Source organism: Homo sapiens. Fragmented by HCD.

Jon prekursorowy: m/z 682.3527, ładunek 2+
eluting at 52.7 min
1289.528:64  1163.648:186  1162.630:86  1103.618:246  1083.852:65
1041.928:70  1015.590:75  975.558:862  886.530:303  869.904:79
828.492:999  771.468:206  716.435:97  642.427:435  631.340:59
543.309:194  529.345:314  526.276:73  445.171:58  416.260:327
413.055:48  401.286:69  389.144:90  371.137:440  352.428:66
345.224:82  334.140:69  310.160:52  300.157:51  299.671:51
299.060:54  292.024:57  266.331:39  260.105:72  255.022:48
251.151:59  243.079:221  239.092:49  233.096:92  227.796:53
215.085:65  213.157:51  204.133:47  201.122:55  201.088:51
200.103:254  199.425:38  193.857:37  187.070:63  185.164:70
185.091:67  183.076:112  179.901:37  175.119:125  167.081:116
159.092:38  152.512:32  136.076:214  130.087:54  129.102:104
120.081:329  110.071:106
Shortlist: {"EMQFGELLAAVR": "firm, 99%"}
Theoretical neutral mass: 1362.6966 Da
Intensity explained: 60%
Cleavages seen: 9 of 11
Protein: Tripartite motif-containing protein 16 (TRIM16, O95361)
Residues: 216-227
Observed mass: 1362.691 Da
Residues whose order the peaks leave open: E1-M2, A10-V11
Peak assignments: y1 at 175.119, y3 at 345.224, y4 at 416.260, y5 at 529.345, y6 at 642.427, y7 at 771.468, y8 at 828.492, y9 at 975.558, y10 at 1103.618, b3 at 389.144, y10-H2O(2+) at 543.309, b2-H2O at 243.079, b3-H2O at 371.137, a2 at 233.096, internal GE at 187.070, internal MQ at 260.105, internal GEL at 300.157, internal FGE at 334.140, F immonium at 120.081